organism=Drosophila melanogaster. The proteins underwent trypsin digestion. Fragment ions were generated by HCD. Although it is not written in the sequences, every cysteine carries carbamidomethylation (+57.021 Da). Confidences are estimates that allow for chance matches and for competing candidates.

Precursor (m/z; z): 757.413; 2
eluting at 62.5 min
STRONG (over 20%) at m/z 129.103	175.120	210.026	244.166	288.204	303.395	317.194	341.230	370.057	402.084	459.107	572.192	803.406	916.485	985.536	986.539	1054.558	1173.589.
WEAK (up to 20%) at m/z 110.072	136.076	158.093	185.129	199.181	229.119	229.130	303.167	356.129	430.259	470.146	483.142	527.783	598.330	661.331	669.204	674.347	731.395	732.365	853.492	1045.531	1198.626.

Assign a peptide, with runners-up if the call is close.
ALRQEIAASQEAAR, probability 0.99

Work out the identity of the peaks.
m/z 158.093: y1-NH3
m/z 175.120: y1
m/z 185.129: b2
m/z 229.130: y2-NH3
m/z 317.194: y3
m/z 341.230: b3
m/z 598.330: b5
m/z 661.331: y6
m/z 732.365: y7
m/z 803.406: y8
m/z 853.492: b8
m/z 916.485: y9
m/z 1045.531: y10
m/z 1173.589: y11

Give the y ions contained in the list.
y1, y3, y6, y7, y8, y9, y10 and y11.